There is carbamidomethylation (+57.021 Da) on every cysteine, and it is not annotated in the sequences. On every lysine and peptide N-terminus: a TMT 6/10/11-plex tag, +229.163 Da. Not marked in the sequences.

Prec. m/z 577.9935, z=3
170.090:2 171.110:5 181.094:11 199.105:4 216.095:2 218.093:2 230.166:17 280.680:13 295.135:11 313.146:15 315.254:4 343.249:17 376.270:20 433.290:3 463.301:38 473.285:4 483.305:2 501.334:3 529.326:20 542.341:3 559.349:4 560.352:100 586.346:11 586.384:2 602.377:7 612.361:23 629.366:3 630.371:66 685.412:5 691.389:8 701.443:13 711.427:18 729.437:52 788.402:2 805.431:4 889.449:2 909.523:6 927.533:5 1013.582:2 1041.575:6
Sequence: LWTVPTNMPSK, probability 0.99
Mods: only the fixed ones; Calculated mass: 1730.9795 Da; Mass error: -12.0 ppm; Backbone bonds with an ion: 9 of 10; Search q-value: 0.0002; Protein match: Oligodendrocyte-myelin glycoprotein (Omg, Q63912); Location: 158-168; Taxon: Mus musculus; Measured neutral mass: 1730.959 Da
Peak labels: 171.11: internal PT-CO | 181.09: internal PT-H2O | 199.11: internal PT | 216.10: internal TN | 230.17: cleaved tag | 280.68: y3^2 | 295.14: internal PTN-H2O | 313.15: internal PTN | 315.25: a1 | 343.25: b1 | 376.27: y1 | 463.30: y2 | 501.33: a2 | 529.33: b2 | 542.34: y3-H2O | 560.35: y3 | 602.38: a3 | 612.36: b3-H2O | 630.37: b3 | 691.39: y4 | 701.44: a4 | 711.43: b4-H2O | 729.44: b4 | 788.40: y5-NH3 | 805.43: y5 | 889.45: y6-NH3 | 909.52: b6-H2O | 927.53: b6 | 1013.58: a7 | 1041.58: b7

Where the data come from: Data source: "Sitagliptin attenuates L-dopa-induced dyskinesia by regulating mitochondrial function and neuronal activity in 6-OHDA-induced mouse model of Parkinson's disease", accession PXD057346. Origin (species): Mus musculus. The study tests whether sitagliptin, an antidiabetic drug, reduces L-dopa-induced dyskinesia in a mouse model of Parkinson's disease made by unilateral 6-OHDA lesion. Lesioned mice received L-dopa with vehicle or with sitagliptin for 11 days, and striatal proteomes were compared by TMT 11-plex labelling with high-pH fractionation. Conditions of this sample: run type: fraction series; material: striatum; mixed conditions: vehicle + L-dopa and sitagliptin + L-dopa; fraction: fraction 05. Protease used: trypsin. The mass spectrometer used was Orbitrap Exploris 240, with HCD as the fragmentation method.